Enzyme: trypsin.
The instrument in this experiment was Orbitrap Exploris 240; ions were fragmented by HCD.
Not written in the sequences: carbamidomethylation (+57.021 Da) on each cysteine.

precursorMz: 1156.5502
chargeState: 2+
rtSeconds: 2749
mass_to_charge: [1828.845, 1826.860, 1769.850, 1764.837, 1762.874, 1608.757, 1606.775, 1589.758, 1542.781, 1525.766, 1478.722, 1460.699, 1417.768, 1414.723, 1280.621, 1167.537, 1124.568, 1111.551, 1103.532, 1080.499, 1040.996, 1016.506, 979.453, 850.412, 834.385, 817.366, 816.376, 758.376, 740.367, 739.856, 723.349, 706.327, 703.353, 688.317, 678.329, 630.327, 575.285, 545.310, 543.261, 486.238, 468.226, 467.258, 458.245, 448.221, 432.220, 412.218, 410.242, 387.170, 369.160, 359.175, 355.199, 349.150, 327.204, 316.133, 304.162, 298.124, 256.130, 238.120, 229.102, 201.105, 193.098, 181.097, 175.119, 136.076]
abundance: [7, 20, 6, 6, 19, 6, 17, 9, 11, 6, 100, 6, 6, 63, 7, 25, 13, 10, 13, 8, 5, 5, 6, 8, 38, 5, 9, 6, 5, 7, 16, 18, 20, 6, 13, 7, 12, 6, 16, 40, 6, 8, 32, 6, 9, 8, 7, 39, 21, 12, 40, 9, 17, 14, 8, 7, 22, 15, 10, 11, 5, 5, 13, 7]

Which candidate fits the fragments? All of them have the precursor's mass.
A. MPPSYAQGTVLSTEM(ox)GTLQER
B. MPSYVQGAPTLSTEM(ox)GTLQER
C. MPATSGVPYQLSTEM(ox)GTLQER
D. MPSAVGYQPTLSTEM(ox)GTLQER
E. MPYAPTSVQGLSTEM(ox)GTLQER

Choice D (MPSAVGYQPTLSTEM(ox)GTLQER).

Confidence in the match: firm
Peaks accounted for: 136.076: Y immonium | 175.119: y1 | 201.105: a2 | 229.102: b2 | 238.120: internal PSA-H2O | 256.130: internal PSA | 298.124: b3-H2O | 304.162: y2 | 316.133: b3 | 349.150: internal GYQ | 355.199: internal PSAV | 359.175: a4 | 369.160: b4-H2O | 387.170: b4 | 412.218: internal PSAVG | 432.220: y3 | 448.221: internal VGYQ | 458.245: a5 | 468.226: b5-H2O | 486.238: b5 | 543.261: b6 | 545.310: y4 | 575.285: internal PSAVGY | 678.329: a7 | 688.317: b7-H2O | 706.327: b7 | 739.856: y13^2 | 816.376: b8-H2O | 817.366: b8-NH3 | 834.385: b8 | 850.412: y7 | 979.453: y8 | 1016.506: y9-CH4SO | 1080.499: y9 | 1103.532: y10-CH4SO | 1167.537: y10 | 1280.621: y11 | 1414.723: y13-CH4SO | 1460.699: y13-H2O | 1478.722: y13 | 1542.781: y14-CH4SO | 1589.758: y14-NH3 | 1606.775: y14 | 1762.874: y16-CH4SO | 1769.850: y15 | 1826.860: y16